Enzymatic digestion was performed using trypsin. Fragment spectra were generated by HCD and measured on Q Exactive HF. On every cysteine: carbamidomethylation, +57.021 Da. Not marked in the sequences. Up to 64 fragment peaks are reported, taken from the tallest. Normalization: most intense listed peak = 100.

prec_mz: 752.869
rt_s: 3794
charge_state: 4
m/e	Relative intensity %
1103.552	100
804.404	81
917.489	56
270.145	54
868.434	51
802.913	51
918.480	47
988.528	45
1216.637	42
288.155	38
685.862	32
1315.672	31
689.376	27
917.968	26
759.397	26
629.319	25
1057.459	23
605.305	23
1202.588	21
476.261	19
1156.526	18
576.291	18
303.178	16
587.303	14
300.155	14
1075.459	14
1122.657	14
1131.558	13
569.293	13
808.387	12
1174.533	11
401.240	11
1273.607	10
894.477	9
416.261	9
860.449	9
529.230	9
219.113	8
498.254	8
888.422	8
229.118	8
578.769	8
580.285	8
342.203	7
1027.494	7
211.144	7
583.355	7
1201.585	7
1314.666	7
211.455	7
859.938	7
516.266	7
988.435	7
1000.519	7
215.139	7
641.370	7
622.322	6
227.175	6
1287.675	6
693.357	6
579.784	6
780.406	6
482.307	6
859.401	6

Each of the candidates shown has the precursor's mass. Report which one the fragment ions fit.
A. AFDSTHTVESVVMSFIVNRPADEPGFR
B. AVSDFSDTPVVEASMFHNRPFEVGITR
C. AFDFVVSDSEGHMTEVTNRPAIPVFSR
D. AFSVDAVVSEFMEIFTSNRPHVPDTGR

A
The counts of b and y ions that match are 17 for A, 1 for B, 4 for C and 1 for D.

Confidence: 99%
Interpreted peaks: 476.261 is y4; 605.305 is y5; 888.422 is y8; 579.784 is y10²⁺; 629.319 is y11²⁺; 685.862 is y12²⁺; 759.397 is y13²⁺; 802.913 is y14²⁺; 868.434 is y15²⁺; 917.968 is y16²⁺; 219.113 is b2; 859.401 is b8; 988.435 is b9; 1075.459 is b10; 1174.533 is b11; 1273.607 is b12; 1202.588 is b22²⁺; 1027.494 is y9-NH3; 1057.459 is b10-H2O; 529.230 is b10-H2O²⁺; 1156.526 is b11-H2O; 578.769 is b11-H2O²⁺; 580.285 is y10²⁺+i